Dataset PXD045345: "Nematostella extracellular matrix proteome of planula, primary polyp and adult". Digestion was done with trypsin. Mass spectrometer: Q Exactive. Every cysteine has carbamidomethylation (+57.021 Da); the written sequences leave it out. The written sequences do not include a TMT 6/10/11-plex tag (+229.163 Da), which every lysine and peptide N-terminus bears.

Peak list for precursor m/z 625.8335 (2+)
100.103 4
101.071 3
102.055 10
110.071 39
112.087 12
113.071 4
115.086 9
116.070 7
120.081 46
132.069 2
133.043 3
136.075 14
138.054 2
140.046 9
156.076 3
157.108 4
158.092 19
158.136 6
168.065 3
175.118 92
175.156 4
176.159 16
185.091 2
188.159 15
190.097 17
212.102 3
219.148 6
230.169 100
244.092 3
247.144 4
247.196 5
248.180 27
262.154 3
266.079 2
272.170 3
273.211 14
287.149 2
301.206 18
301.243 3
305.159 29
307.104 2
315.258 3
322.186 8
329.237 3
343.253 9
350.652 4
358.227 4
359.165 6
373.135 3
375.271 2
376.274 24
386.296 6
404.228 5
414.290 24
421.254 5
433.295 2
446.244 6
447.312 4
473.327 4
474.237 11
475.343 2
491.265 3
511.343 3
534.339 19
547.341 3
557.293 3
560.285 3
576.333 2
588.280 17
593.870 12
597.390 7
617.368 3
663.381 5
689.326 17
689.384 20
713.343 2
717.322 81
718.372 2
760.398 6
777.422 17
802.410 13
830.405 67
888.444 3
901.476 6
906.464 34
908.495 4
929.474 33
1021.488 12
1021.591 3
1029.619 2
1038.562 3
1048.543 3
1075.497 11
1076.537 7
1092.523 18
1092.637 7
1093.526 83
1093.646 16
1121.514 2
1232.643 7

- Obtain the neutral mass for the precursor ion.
  Applying (m/z − 1.00728) × 2 yields 1249.652 Da.

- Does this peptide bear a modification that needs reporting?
  No reportable modification.

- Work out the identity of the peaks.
  y1 +R 175.118
y2 +F 322.186
y3 +V 421.254
y4 +L 534.339
y5 +E 663.381
y6 +N 777.422
y7 +E 906.464
b2 +DE 474.237
b3 +N 588.280
b4 +E 717.322
b5 +L 830.405
b6 +V 929.474
b7 +F 1076.537
y1-H2O 157.108
y1-NH3 158.092
y2-NH3 305.159
y3-NH3 404.228
y6-NH3 760.398
a2 446.244
a3 560.285
a4 689.326
a5 802.410
a6 901.476
a7 1048.543
internal-VF-CO 219.148
internal-EN 244.092
internal-VF 247.144
internal-ENE 373.135
immonium E 102.055
immonium R-NH3 112.087
immonium F 120.081
cleaved tag 230.169

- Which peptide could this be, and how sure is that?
    DENELVFR (99%)